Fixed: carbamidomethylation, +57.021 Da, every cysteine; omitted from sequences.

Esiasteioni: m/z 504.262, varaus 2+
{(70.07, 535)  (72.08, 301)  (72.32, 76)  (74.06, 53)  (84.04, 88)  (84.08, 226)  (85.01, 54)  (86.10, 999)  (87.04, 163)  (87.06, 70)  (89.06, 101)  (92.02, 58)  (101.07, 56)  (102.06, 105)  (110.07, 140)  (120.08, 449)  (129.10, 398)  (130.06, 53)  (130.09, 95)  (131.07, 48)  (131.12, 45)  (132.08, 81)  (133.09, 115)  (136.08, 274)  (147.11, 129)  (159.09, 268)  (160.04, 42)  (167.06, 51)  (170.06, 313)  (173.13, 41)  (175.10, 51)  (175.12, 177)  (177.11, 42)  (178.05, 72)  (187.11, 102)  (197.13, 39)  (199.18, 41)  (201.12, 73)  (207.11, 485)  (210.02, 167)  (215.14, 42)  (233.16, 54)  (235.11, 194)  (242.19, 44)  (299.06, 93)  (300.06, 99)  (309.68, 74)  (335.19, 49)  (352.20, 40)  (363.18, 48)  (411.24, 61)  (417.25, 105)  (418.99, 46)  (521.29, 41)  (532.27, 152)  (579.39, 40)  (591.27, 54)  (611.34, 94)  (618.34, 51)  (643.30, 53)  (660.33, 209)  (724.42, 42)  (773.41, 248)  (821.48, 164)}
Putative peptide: SFIQDLER
Probability correct: 0.90
Other possibilities: SFLQDLER (0.10)
Leucine and isoleucine cannot be told apart here.
Modified residues: none
Theoretical neutral mass: 1006.5084 Da
Share of listed intensity explained: 38%
Bond coverage: 5 of 7
Observed mass: 1006.509 Da
Residues whose order the peaks leave open: S1-F2, L6-E7
Peak identities (best match):
175.12  y1
417.25  y3
532.27  y4
660.33  y5
773.41  y6
235.11  b2
591.27  b5
643.30  y5-17
207.11  a2
84.04  imm E-18
86.10  imm L/I
101.07  imm Q
102.06  imm E
120.08  imm F

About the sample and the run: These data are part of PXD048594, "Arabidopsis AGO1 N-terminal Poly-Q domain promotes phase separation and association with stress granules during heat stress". The material is from Arabidopsis thaliana. Experimental condition: material: seedlings, GFP immunoprecipitate. Cleaved with trypsin. Analysis was carried out on Q Exactive Plus.